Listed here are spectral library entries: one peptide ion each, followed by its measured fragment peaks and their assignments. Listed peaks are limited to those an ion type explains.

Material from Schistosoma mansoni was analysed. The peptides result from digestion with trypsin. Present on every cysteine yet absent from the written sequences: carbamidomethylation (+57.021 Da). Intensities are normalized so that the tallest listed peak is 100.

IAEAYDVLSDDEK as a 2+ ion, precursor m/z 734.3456
102.055 ... 13 = Imm-E
129.102 ... 29 = y1-H2O
130.086 ... 17 = y1-NH3
136.076 ... 31 = Imm-Y
147.113 ... 26 = y1
157.134 ... 65 = a2
173.092 ... 14 = internal-AE-CO
183.076 ... 4 = internal-AE-H2O
185.129 ... 97 = b2
185.165 ... 7 = internal-VL-CO
201.087 ... 34 = internal-AE
207.113 ... 7 = internal-AY-CO
213.160 ... 7 = internal-VL
215.102 ... 6 = internal-DV
235.107 ... 4 = internal-AY
258.145 ... 21 = y2-H2O
272.124 ... 29 = internal-AEA
276.156 ... 25 = y2
279.098 ... 11 = internal-YD
314.171 ... 35 = b3
318.094 ... 6 = internal-SDD
350.134 ... 13 = internal-AYD
378.166 ... 11 = internal-YDV
385.208 ... 9 = b4
391.182 ... 19 = y3
431.178 ... 5 = internal-LSDD
449.205 ... 7 = internal-AYDV
479.176 ... 8 = internal-EAYD
506.208 ... 13 = y4
593.241 ... 96 = y5
688.318 ... 4 = y6-H2O
706.325 ... 89 = y6
805.394 ... 56 = y7
920.420 ... 87 = y8
1083.484 ... 100 = y9
1154.521 ... 71 = y10
1265.549 ... 7 = y11-H2O
1283.564 ... 44 = y11
1354.602 ... 37 = y12
Estimated confidence: very strong

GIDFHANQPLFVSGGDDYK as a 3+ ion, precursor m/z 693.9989
143.117 ... 22 = a2
147.113 ... 17 = y1
171.113 ... 9 = b2
183.149 ... 46 = internal-PL-CO
211.144 ... 17 = internal-PL
226.120 ... 5 = internal-QP
292.165 ... 4 = y2-H2O
310.176 ... 30 = y2
317.110 ... 7 = internal-SGGD
345.104 ... 5 = internal-GGDD
400.160 ... 6 = internal-DFH
425.205 ... 11 = y3
540.231 ... 4 = y4
597.254 ... 4 = y5
641.298 ... 4 = b6
654.272 ... 32 = y6
741.306 ... 98 = y7
755.350 ... 11 = b7
840.372 ... 51 = y8
865.396 ... 5 = b8-H2O
866.373 ... 15 = b8-NH3
883.407 ... 100 = b8
958.429 ... 5 = b18-H2O++
987.442 ... 78 = y9
1093.540 ... 25 = b10
1100.529 ... 5 = y10
1197.577 ... 4 = y11
Estimated confidence: very strong

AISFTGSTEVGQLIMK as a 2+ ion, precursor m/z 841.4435
120.079 ... 38 = Imm-F
129.102 ... 11 = y1-H2O
130.086 ... 7 = y1-NH3
147.113 ... 22 = y1
157.133 ... 100 = a2
183.113 ... 6 = internal-IS-H2O
185.128 ... 68 = b2
186.087 ... 15 = internal-GQ
201.123 ... 7 = internal-IS
207.112 ... 67 = internal-SF-CO
221.128 ... 8 = internal-FT-CO
227.176 ... 5 = internal-LI
235.107 ... 30 = internal-SF
249.123 ... 13 = internal-FT
254.149 ... 52 = b3-H2O
260.141 ... 6 = y2-H2O
272.160 ... 39 = b3
278.153 ... 49 = y2
285.155 ... 15 = internal-VGQ
299.171 ... 30 = internal-GQL
318.145 ... 26 = internal-SFT-H2O
336.155 ... 23 = internal-SFT
373.224 ... 8 = y3-H2O
391.236 ... 29 = y3
398.239 ... 9 = internal-VGQL
401.219 ... 9 = b4-H2O
412.256 ... 13 = internal-GQLI
504.321 ... 37 = y4
632.385 ... 7 = y5
689.400 ... 80 = y6
788.471 ... 44 = y7
917.512 ... 28 = y8
1018.562 ... 24 = y9
1105.587 ... 21 = y10
1162.615 ... 68 = y11
1263.658 ... 49 = y12
1497.759 ... 7 = y14
Estimated confidence: very strong

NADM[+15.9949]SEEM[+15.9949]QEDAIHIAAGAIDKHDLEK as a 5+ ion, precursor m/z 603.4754
223.155 ... 19 = internal-IH-CO
251.150 ... 23 = internal-IH
253.093 ... 11 = internal-HD
258.144 ... 17 = y2-H2O
263.069 ... 15 = internal-DM[+15.9949]
276.156 ... 9 = y2
300.154 ... 17 = internal-DAI
322.187 ... 11 = internal-AIH
389.240 ... 18 = y3
437.213 ... 12 = internal-DAIH
448.149 ... 9 = b4
495.218 ... 14 = internal-HDLE
504.266 ... 22 = y4
623.317 ... 16 = y5-H2O
641.325 ... 63 = y5
750.405 ... 20 = y14-H2O++
769.420 ... 41 = y6
793.263 ... 10 = b7
807.433 ... 53 = y15-NH3++
884.445 ... 54 = y7
997.526 ... 21 = y8
1125.589 ... 44 = y10
1196.630 ... 55 = y11
1249.662 ... 10 = y12-H2O
1267.663 ... 100 = y12
1380.753 ... 42 = y13
1517.809 ... 54 = y14
1816.950 ... 41 = y17
1945.990 ... 10 = y18
2057.042 ... 54 = y19-NH3
Estimated confidence: very strong

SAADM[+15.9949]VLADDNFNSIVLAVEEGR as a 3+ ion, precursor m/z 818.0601
175.119 ... 6 = y1
229.118 ... 4 = internal-VE
232.140 ... 15 = y2
361.183 ... 8 = y3
415.181 ... 6 = internal-LADD
474.165 ... 6 = b5-H2O
490.226 ... 9 = y4
492.177 ... 5 = b5
573.238 ... 7 = b6-H2O
589.295 ... 29 = y5
591.245 ... 11 = b6
660.331 ... 75 = y6
773.416 ... 67 = y7
872.485 ... 100 = y8
985.567 ... 19 = y9
1072.601 ... 16 = y10
1186.639 ... 11 = y11
Estimated confidence: very strong